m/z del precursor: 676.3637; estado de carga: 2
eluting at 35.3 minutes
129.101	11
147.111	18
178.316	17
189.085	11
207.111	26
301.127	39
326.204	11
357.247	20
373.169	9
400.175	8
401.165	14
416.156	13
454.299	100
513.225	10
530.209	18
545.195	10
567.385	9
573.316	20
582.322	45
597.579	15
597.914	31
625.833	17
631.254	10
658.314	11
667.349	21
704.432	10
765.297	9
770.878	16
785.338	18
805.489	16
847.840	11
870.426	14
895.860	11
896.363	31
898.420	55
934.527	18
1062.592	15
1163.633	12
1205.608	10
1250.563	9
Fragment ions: y1 +K 147.111, y3 +PL 357.247, y4 +P 454.299, y5 +L 567.385, y6 +H 704.432, y7 +T 805.489, y8 +E 934.527, y9 +Q 1062.592, y10 +T 1163.633, y10 2+ 582.322, y11 2+ +S 625.833, b2 +TS 189.085, b7 785.338, b8 +L 898.420, b11 +PPL 1205.608, y1-H2O 129.101, y10-H2O 2+ 573.316, b4-H2O 400.175, b4-NH3 401.165, b5-NH3 530.209, b6-NH3 631.254, a8 870.426, parent-H2O 2+ 667.349
Peptide call: TSTQETHLPPLK [99%]
Molecular formula: C59H98N16O20
Mass error: -1.1 ppm
Bonds covered: 10 of 11
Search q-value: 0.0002
Source protein: Proteophosphoglycan ppg4 (FGENESH: predicted gene_5.406, A0A0K3CEM5)
Position in protein: 285-296
Protein's organism: Rhodotorula toruloides
Residues whose order the peaks leave open: P10-L11

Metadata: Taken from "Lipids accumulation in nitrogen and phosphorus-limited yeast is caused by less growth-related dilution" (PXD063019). The study covers Yarrowia lipolytica and Rhodotorula toruloides. The proteins underwent trypsin digestion. Tandem mass spectra were obtained by HCD.